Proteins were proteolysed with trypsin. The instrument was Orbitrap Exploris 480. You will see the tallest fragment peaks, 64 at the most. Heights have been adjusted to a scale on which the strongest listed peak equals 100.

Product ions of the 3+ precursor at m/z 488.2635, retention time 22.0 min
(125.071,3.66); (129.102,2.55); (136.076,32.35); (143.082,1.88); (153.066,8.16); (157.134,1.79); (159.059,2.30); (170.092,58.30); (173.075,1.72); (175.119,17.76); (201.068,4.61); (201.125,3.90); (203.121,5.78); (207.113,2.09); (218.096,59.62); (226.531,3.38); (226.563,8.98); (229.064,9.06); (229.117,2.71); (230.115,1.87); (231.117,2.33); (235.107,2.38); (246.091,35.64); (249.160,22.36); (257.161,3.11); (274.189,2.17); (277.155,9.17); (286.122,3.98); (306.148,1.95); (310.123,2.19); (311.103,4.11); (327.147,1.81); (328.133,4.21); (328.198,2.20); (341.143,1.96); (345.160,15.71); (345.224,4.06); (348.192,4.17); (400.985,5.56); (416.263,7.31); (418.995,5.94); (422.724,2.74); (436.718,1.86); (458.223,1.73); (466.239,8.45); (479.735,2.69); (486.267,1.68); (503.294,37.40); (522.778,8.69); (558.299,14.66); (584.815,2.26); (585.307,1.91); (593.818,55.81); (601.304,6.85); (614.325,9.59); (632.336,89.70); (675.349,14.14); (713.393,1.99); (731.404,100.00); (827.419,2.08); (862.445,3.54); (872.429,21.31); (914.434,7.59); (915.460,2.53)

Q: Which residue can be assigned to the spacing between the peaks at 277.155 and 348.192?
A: With a residue mass of 71.037, alanine (A) matches the gap of 71.037.

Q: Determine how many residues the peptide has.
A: It contains 14 residues.

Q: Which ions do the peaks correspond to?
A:
* 136.076 = imm Y
* 175.119 = y1
* 249.160 = a2
* 277.155 = b2
* 348.192 = b3
* 422.724 = y8^2+
* 466.239 = y9^2+
* 522.778 = y10^2+
* 558.299 = y11^2+
* 584.815 = y12-H2O^2+
* 585.307 = y12-NH3^2+
* 593.818 = y12^2+
* 601.304 = y6
* 675.349 = y13^2+
* 827.419 = y8-NH3

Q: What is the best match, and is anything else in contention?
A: LYAAISSRPGQSGR
Estimated confidence: very strong
Likely interfering peptide: NMVESAAVR, charge 2, m/z 488.75; its peaks: b2 246.091, y2 274.189, b3 345.160, y3 345.224, y4 416.263, y5 503.294, y6 632.336, y7 731.404, y8 862.445